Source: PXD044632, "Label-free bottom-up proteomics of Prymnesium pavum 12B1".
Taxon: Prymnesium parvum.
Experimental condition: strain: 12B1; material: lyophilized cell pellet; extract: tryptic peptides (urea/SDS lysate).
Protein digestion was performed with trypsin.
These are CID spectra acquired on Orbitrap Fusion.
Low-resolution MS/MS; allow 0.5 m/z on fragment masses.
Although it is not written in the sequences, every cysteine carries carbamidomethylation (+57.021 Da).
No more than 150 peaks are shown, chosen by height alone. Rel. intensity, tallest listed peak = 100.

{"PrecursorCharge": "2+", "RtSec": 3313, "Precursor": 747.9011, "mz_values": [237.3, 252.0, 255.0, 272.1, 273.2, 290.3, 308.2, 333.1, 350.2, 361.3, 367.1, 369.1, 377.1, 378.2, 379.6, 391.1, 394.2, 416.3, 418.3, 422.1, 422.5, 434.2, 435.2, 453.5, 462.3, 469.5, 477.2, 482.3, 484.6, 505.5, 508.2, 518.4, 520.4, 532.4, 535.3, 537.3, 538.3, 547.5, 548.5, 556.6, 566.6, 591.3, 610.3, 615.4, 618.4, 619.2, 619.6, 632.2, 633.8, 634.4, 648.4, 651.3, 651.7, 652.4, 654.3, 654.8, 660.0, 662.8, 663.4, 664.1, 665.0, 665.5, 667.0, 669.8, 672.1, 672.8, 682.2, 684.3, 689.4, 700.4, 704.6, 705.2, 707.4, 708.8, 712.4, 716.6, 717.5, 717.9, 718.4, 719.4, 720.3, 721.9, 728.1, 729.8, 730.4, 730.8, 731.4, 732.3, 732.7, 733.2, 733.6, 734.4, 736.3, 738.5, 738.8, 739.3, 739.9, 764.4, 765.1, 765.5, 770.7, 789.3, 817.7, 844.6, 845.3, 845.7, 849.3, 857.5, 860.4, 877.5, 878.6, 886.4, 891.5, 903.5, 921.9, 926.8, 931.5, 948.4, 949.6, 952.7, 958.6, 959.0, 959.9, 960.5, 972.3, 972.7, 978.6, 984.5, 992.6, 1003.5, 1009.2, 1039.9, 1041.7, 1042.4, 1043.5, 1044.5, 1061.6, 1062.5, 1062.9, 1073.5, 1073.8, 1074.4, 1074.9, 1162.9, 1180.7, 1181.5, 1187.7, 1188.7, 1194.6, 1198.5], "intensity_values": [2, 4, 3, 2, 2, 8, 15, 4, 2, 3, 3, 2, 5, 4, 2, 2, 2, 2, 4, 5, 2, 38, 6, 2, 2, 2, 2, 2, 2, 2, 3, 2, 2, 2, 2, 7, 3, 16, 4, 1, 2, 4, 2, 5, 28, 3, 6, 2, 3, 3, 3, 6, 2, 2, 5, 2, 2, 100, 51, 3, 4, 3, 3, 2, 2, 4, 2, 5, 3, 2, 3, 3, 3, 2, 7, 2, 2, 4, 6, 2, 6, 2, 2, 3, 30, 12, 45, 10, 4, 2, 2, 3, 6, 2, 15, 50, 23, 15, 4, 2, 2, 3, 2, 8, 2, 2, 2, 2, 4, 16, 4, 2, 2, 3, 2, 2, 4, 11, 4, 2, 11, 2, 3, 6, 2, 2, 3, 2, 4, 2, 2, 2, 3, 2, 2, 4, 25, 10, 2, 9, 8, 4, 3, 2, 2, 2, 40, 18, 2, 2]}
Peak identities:
m/z 333.1: y3 +SAR
m/z 434.2: y4 +T
m/z 547.5: y5 +I
m/z 618.4: y6 +A
m/z 731.4: y7 +I
m/z 844.6: y8 +I
m/z 958.6: y9 +N
m/z 1073.5: y10 +D
m/z 1187.7: y11 +N
m/z 662.8: y12(2+) +H
m/z 308.2: b3 +AVH
m/z 651.3: b6 +NDN
m/z 764.4: b7 +I
m/z 877.5: b8 +I
m/z 948.4: b9 +A
m/z 1061.6: b10 +I
m/z 290.3: b3-H2O
m/z 634.4: b6-NH3
m/z 860.4: b8-NH3
m/z 931.5: b9-NH3
m/z 1043.5: b10-H2O
m/z 739.3: precursor-H2O(2+)
m/z 435.2: y4 isotope
m/z 548.5: y5 isotope
m/z 619.2: y6 isotope
m/z 732.3: y7 isotope
m/z 878.6: b8 isotope
m/z 949.6: b9 isotope
m/z 1062.5: b10 isotope
m/z 1188.7: y11 isotope
Leading candidate: AVHNDNIIAITSAR
Match confidence: 0.99
Elemental formula: C63H107N21O21
Calculated mass: 1493.7950 Da
Mass error: -4.9 ppm
Matched intensity: 54%
Cleavages seen: 10 of 13
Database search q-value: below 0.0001
Protein: ACT domain-containing protein (AB1Y20_003357, A0AB34JAN3)
Organism: Prymnesium parvum
Residues whose order the peaks leave open: A1-V2, S12-R14